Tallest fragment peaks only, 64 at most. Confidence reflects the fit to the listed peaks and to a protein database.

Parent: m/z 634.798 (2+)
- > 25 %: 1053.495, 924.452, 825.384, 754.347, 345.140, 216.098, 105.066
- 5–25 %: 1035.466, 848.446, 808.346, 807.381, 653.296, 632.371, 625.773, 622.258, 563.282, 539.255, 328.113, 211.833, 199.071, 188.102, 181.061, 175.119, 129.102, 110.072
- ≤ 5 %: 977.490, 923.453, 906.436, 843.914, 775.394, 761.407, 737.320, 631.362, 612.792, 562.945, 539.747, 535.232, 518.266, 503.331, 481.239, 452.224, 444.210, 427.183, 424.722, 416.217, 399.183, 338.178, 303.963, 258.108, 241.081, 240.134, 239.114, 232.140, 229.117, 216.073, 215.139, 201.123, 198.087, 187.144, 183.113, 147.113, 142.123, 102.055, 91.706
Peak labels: Imm-E (102.055), y1+ (175.119), a2+ (188.102), b2-H2O+ (198.087), b2-NH3+ (199.071), EV-CO internal (201.123), b2+ (216.098), EV internal (229.117), QE internal (258.108), b3-NH3+ (328.113), y2+ (338.178), b3+ (345.140), b4-NH3+ (427.183), b4+ (444.210), y3+ (452.224), y4+ (539.255), y5+ (653.296), y6-NH3+ (737.320), y6+ (754.347), y7+ (825.384), y8-H2O+ (906.436), y8+ (924.452), y9+ (1053.495)
Possible sequences:
- SQEVATNSNYR, probability 0.99
Share of listed intensity explained: 66%
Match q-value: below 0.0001
Protein's organism: Mus musculus
Neutral mass: 1267.581 Da

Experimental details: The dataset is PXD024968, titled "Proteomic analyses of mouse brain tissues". Source organism: Mus musculus. The peptides come from proteins digested with trypsin. Peptides were fragmented with HCD and the spectra were recorded on Q Exactive HF.